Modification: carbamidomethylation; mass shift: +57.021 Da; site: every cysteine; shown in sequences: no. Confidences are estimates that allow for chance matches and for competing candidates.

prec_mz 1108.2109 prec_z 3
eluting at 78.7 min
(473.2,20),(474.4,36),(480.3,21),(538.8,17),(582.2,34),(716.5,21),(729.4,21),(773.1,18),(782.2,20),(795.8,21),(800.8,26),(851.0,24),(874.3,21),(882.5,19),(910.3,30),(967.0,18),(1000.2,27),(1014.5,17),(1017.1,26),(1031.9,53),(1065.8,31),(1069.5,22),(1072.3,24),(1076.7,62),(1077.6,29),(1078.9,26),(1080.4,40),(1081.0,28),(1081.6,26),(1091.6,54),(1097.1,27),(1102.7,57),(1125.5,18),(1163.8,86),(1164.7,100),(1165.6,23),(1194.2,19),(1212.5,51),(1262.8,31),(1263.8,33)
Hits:
  EGQDLDKDKLTMTLETNGAVSPEDALAYAAR (weak)
Neutral mass: 3321.611 Da
Ions assigned:
(473.2,20) n/a,(474.4,36) n/a,(480.3,21) y4,(538.8,17) n/a,(582.2,34) n/a,(716.5,21) n/a,(729.4,21) n/a,(773.1,18) n/a,(782.2,20) n/a,(795.8,21) n/a,(800.8,26) n/a,(851.0,24) n/a,(874.3,21) n/a,(882.5,19) n/a,(910.3,30) b16²⁺,(967.0,18) b17²⁺,(1000.2,27) n/a,(1014.5,17) n/a,(1017.1,26) n/a,(1031.9,53) n/a,(1065.8,31) n/a,(1069.5,22) n/a,(1072.3,24) n/a,(1076.7,62) y10,(1077.6,29) y10 13C,(1078.9,26) n/a,(1080.4,40) b20²⁺,(1081.0,28) n/a,(1081.6,26) n/a,(1091.6,54) n/a,(1097.1,27) n/a,(1102.7,57) precursor-H2O³⁺,(1125.5,18) n/a,(1163.8,86) y11,(1164.7,100) n/a,(1165.6,23) n/a,(1194.2,19) n/a,(1212.5,51) n/a,(1262.8,31) y12,(1263.8,33) n/a

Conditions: Organism: Methylorubrum extorquens PA1. Sample details: strain: PA1; material: bacterial cells. Peptides were produced with trypsin as the protease. Mass spectrometer Orbitrap Fusion, fragmentation HCD. The fragment scans are low resolution (about ±0.5 m/z).